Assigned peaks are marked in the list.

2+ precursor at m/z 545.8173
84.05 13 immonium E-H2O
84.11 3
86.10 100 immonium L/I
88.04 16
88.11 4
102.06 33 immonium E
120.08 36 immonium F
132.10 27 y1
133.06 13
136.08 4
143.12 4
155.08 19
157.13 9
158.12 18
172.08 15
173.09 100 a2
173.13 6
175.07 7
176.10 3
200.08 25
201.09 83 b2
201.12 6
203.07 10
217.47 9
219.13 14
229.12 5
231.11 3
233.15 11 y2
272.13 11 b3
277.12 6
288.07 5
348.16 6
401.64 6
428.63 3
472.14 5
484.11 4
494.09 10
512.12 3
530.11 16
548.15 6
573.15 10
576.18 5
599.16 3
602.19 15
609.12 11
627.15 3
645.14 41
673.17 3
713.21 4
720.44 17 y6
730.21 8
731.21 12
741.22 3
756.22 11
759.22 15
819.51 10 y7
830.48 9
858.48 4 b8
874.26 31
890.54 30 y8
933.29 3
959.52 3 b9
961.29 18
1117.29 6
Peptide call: AEAVFRAITI
Confidence: secure
Molecular formula: C50H83N13O14
Error: +1.7 ppm
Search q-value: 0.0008
Precursor neutral mass: 1089.620 Da

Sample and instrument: Species of origin: Homo sapiens. The sample: extract: MHC class I immunoprecipitated peptides. No digest: the peptides were measured without adding a protease. The measurements were made on orbitrap.